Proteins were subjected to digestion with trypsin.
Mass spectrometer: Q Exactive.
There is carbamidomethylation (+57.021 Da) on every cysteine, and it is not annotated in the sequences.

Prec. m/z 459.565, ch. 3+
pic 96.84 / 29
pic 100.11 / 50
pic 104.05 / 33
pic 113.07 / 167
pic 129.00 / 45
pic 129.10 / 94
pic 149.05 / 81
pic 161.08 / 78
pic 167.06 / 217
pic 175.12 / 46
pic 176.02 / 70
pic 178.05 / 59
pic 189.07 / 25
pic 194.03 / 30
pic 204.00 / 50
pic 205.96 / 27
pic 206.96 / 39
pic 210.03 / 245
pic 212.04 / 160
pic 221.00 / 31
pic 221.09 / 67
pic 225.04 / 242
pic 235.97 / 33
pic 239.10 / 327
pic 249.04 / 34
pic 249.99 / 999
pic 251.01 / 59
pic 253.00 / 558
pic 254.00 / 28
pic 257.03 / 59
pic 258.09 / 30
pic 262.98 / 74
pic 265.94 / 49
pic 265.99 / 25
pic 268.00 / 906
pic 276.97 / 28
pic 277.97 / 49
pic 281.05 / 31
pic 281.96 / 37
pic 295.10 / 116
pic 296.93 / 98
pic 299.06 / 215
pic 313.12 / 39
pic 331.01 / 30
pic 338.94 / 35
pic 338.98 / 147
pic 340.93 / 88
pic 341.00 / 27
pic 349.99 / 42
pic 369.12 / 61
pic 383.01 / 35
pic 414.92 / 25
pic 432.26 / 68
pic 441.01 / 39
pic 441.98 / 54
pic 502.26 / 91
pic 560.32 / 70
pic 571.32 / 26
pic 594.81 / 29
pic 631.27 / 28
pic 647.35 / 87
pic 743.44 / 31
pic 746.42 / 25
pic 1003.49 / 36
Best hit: GMGKPCVSGAGSLR
Estimated probability: 0.90
Modified residues: only the fixed ones | Elemental formula: C55H97N19O18S2 | Matched intensity: 9% | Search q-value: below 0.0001 | Observed mass: 1375.673 Da | Stretches of unproven order: G1-M2, G3-K4, P5-C6, G9-A10, G11-L13
Interpreted peaks:
175.12,y1
432.26,y4
560.32,y6
647.35,y7
746.42,y8
1003.49,y10
502.26,y10^2
594.81,y12^2
189.07,b2
631.27,b6
161.08,a2
104.05,immonium M